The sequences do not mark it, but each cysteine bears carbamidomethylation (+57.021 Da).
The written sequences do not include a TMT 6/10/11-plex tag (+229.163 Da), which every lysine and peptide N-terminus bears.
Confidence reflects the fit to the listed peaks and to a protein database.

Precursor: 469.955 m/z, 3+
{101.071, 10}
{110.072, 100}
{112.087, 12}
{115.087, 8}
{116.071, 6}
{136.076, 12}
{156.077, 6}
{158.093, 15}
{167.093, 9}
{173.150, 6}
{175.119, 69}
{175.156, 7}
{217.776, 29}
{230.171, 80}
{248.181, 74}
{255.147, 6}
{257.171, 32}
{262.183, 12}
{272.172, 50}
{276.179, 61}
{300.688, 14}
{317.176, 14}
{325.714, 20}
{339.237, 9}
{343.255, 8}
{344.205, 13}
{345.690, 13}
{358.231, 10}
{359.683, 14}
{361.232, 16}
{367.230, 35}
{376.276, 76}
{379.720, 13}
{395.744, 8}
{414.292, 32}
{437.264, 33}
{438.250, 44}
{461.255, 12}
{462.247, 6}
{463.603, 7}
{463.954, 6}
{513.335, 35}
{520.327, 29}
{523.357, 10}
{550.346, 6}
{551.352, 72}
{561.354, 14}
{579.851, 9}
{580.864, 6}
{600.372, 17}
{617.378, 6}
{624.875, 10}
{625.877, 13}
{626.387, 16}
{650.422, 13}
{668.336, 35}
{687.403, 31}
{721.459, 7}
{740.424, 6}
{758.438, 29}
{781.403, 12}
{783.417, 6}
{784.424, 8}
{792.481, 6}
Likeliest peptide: LAHVASSHK 99%
PTMs: only the fixed ones
Calculated mass: 1406.8400 Da
Bonds covered: 8 of 8
Observed mass: 1406.843 Da
Peak identities: {"y1": 376.276, "y2": 513.335, "y2++": 257.171, "y3": 600.372, "y3++": 300.688, "y4": 687.403, "y4++": 344.205, "y5": 758.438, "y5++": 379.720, "b1": 343.255, "b2": 414.292, "b3": 551.352, "b3++": 276.179, "b4": 650.422, "b4++": 325.714, "b5": 721.459, "b5++": 361.232, "y5-H2O": 740.424, "b6-H2O++": 395.744, "a3": 523.357, "prec-H2O+++": 463.954, "H immonium": 110.072, "intact tag": 230.171}

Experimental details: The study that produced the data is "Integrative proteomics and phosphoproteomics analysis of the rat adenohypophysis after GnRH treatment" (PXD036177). The sample comes from Rattus norvegicus. The sample: material: adenohypophysis; multiplexed conditions: negative control and GnRH (gonadorelin) treated. Proteins were cut into peptides with trypsin. Fragmentation: HCD; instrument: Q Exactive HF.